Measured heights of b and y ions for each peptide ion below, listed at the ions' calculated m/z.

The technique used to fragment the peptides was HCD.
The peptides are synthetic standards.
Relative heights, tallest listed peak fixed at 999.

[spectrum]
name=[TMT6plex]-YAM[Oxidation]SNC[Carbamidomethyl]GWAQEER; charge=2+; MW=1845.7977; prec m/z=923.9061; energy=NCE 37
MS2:
1286.550 : 30 (b_9)
1236.506 : 430 (y_10)
1149.474 : 410 (y_9)
1035.431 : 200 (y_8)
1029.433 : 100 (b_7)
875.401 : 300 (y_7)
818.379 : 130 (y_6)
812.381 : 50 (b_5)
632.300 : 220 (y_5)
611.306 : 60 (b_3)
561.263 : 140 (y_4)
464.271 : 719 (b_2)
433.204 : 100 (y_3)
393.234 : 999 (b_1)
304.162 : 749 (y_2)
175.119 : 969 (y_1)

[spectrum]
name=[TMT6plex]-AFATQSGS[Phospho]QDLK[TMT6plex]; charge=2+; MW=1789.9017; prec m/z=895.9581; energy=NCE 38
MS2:
892.473 : 50 (b_7)
835.451 : 140 (b_6)
748.419 : 260 (b_5)
732.445 : 180 (y_4)
620.361 : 300 (b_4)
604.387 : 150 (y_3)
519.313 : 559 (b_3)
489.360 : 999 (y_2)
448.276 : 529 (b_2)
376.276 : 709 (y_1)
301.207 : 739 (b_1)

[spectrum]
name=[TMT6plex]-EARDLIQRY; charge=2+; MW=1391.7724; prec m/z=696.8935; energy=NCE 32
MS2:
1055.605 : 190 (b_7)
1034.574 : 48 (y_8)
927.546 : 95 (b_6)
814.462 : 48 (b_5)
807.436 : 190 (y_6)
701.378 : 571 (b_4)
692.409 : 856 (y_5)
606.357 : 999 (b_8(2+))
586.351 : 190 (b_3)
579.325 : 48 (y_4)
528.306 : 143 (b_7(2+))
517.791 : 856 (y_8(2+))
466.241 : 48 (y_3)
430.250 : 48 (b_2)
359.213 : 238 (b_1)
351.193 : 143 (b_4(2+))
338.182 : 48 (y_2)
182.081 : 95 (y_1)

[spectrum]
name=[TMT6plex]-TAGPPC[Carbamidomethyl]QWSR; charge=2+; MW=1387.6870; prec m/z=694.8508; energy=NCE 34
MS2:
1214.583 : 140 (b_9)
1127.551 : 130 (b_8)
1058.484 : 529 (y_9)
987.447 : 539 (y_8)
941.471 : 529 (b_7)
930.425 : 430 (y_7)
833.372 : 140 (y_6)
813.413 : 270 (b_6)
736.320 : 40 (y_5)
653.382 : 60 (b_5)
576.289 : 90 (y_4)
556.329 : 150 (b_4)
465.716 : 120 (y_7(2+))
459.276 : 999 (b_3)
448.230 : 100 (y_3)
402.255 : 829 (b_2)
331.218 : 869 (b_1)
262.151 : 110 (y_2)
175.119 : 719 (y_1)

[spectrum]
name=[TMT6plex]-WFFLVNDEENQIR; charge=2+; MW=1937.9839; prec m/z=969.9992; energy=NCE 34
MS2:
1523.749 : 90 (y_12)
1409.694 : 30 (b_9)
1376.680 : 110 (y_11)
1280.651 : 40 (b_8)
1229.612 : 130 (y_10)
1151.609 : 140 (b_7)
1116.528 : 160 (y_9)
1036.582 : 50 (b_6)
1017.460 : 190 (y_8)
922.539 : 220 (b_5)
903.417 : 50 (y_7)
823.470 : 320 (b_4)
788.390 : 430 (y_6)
762.378 : 10 (y_12(2+))
710.386 : 400 (b_3)
659.347 : 150 (y_5)
563.318 : 539 (b_2)
530.305 : 270 (y_4)
416.250 : 999 (b_1)
288.203 : 60 (y_2)
175.119 : 390 (y_1)

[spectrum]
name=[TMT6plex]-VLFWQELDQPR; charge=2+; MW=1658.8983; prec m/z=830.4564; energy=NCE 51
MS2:
903.529 : 30 (b_5)
775.470 : 50 (b_4)
628.341 : 30 (y_5)
589.391 : 400 (b_3)
515.257 : 20 (y_4)
442.323 : 679 (b_2)
400.230 : 250 (y_3)
329.239 : 999 (b_1)
272.172 : 290 (y_2)
175.119 : 609 (y_1)

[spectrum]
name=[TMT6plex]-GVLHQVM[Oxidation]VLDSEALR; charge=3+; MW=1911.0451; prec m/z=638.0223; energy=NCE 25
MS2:
1148.598 : 182 (y_10)
1049.530 : 272 (y_9)
902.494 : 272 (y_8)
803.426 : 363 (y_7)
690.342 : 272 (y_6)
669.376 : 182 (b_10(2+))
636.403 : 363 (b_4)
611.863 : 91 (b_9(2+))
575.315 : 272 (y_5)
555.321 : 363 (b_8(2+))
505.786 : 545 (b_7(2+))
499.344 : 182 (b_3)
432.269 : 636 (b_6(2+))
382.734 : 999 (b_5(2+))
318.705 : 182 (b_4(2+))

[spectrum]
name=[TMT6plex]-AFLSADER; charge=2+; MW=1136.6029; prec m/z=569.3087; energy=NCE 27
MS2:
963.498 : 160 (b_7)
837.410 : 70 (y_7)
834.456 : 569 (b_6)
719.429 : 50 (b_5)
690.342 : 40 (y_6)
648.392 : 60 (b_4)
577.258 : 50 (y_5)
561.360 : 100 (b_3)
490.226 : 20 (y_4)
448.276 : 70 (b_2)
419.188 : 20 (y_3)
304.162 : 999 (y_2)
301.207 : 130 (b_1)
175.119 : 410 (y_1)

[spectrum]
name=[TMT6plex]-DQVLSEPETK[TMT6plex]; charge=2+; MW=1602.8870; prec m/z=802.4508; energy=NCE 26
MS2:
1259.704 : 120 (y_9)
1228.626 : 40 (b_9)
1131.646 : 90 (y_8)
1127.578 : 130 (b_8)
1032.578 : 300 (y_7)
998.536 : 10 (b_7)
919.493 : 370 (y_6)
901.483 : 649 (b_6)
832.461 : 150 (y_5)
772.440 : 220 (b_5)
703.419 : 999 (y_4)
685.408 : 380 (b_4)
606.366 : 20 (y_3)
572.324 : 390 (b_3)
477.323 : 290 (y_2)
473.256 : 260 (b_2)
376.276 : 160 (y_1)
345.197 : 300 (b_1)

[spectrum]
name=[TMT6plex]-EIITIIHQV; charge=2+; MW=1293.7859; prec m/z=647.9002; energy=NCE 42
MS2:
912.597 : 190 (b_6)
799.513 : 500 (b_5)
686.429 : 999 (b_4)
585.381 : 420 (b_3)
525.331 : 20 (b_7(2+))
472.297 : 390 (b_2)
383.204 : 110 (y_3)
359.213 : 290 (b_1)
246.145 : 60 (y_2)
118.086 : 20 (y_1)

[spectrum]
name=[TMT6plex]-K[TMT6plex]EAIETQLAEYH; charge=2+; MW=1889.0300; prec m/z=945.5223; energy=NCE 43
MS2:
1442.862 : 10 (b_9)
1371.825 : 30 (b_8)
1258.741 : 90 (b_7)
1130.682 : 60 (b_6)
1029.635 : 130 (b_5)
900.592 : 120 (b_4)
787.508 : 200 (b_3)
721.935 : 30 (b_9(2+))
716.471 : 190 (b_2)
686.416 : 70 (b_8(2+))
629.874 : 370 (b_7(2+))
587.428 : 170 (b_1)
565.845 : 220 (b_6(2+))
519.220 : 30 (y_4)
448.183 : 30 (y_3)
319.140 : 190 (y_2)
156.077 : 999 (y_1)

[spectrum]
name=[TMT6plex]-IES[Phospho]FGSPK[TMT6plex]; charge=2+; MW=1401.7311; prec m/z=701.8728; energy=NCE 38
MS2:
764.450 : 130 (y_5)
617.382 : 190 (y_4)
560.361 : 140 (y_3)
473.328 : 999 (y_2)
472.297 : 340 (b_2)
376.276 : 300 (y_1)
343.254 : 440 (b_1)

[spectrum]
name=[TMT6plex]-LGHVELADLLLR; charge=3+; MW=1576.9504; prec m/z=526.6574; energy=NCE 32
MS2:
1041.630 : 40 (y_9)
942.562 : 270 (y_8)
813.519 : 300 (y_7)
765.446 : 50 (b_5)
700.435 : 360 (y_6)
636.403 : 50 (b_4)
629.398 : 230 (y_5)
589.848 : 30 (y_10(2+))
589.343 : 40 (b_9(2+))
537.335 : 699 (b_3)
532.801 : 210 (b_8(2+))
521.319 : 30 (y_9(2+))
514.371 : 210 (y_4)
475.287 : 70 (b_7(2+))
439.768 : 260 (b_6(2+))
401.287 : 80 (y_3)
400.276 : 120 (b_2)
383.226 : 999 (b_5(2+))
343.254 : 20 (b_1)
318.705 : 300 (b_4(2+))
288.203 : 40 (y_2)
269.171 : 619 (b_3(2+))
175.119 : 90 (y_1)